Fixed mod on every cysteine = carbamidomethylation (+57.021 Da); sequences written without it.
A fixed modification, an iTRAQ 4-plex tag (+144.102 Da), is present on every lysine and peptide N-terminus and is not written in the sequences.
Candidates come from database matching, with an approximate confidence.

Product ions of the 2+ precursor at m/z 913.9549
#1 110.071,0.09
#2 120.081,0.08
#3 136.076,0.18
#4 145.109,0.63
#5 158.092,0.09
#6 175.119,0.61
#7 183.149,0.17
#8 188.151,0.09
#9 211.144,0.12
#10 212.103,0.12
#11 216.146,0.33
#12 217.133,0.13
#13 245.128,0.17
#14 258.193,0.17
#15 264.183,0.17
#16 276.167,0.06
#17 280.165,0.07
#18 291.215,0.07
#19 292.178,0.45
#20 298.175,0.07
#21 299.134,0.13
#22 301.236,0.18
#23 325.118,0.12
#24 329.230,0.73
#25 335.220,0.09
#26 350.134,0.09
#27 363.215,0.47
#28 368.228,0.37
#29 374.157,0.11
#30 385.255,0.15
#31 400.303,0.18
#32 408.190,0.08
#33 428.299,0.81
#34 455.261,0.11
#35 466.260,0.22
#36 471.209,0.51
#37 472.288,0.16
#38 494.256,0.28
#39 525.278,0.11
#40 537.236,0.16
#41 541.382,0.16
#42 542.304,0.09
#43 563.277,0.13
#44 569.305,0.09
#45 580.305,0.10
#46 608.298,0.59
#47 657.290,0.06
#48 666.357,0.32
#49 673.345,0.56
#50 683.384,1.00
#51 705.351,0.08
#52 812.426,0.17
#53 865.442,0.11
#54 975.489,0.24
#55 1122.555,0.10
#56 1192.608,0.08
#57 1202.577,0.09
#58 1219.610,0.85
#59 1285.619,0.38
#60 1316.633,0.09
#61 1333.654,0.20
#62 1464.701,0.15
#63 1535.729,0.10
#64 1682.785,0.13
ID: FAMNPFYEPNSPIR, confident, 99%
Modified residues: only the fixed ones | Formula: C82[13C]3H123N20[15N]O22S | Calculated monoisotopic mass: 1825.8943 Da | Share of listed intensity explained: 64% | Order taken from the database: P9-N10, P12-I13
Explained peaks: 683.384 (y6); 1219.610 (y10); 145.109 (cleaved tag); 175.119 (y1); 608.298 (b4); 363.215 (b2); 292.178 (b1); 368.228 (y3-NH3); 666.357 (y6-NH3); 494.256 (b3); 975.489 (y8); 466.260 (a3); 1333.654 (y11); 136.076 (imm(Y)); 245.128 (internal PF); 264.183 (a1); 183.149 (internal PI-CO); 812.426 (y7); 537.236 (internal PFYE); 472.288 (y4); 385.255 (y3); 1464.701 (y12); 299.134 (internal PNS); 217.133 (internal PF-CO); 212.103 (internal NP); 211.144 (internal PI); 455.261 (y4-NH3); 580.305 (a4); 1535.729 (y13); 1122.555 (y9); 335.220 (a2); 1316.633 (y11-NH3); 1202.577 (y10-NH3); 569.305 (y5-NH3); 158.092 (y1-NH3); 705.351 (b5); 120.081 (imm(F)); 408.190 (internal PFY); 280.165 (internal SPI-H2O); 298.175 (internal SPI)

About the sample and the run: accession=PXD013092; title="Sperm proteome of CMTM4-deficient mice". The sample was sourced from Mus musculus. Sample details: material: sperm; itraq mix: Cmtm4 knockout and wild type. The digest was prepared with trypsin. Instrument = Q Exactive.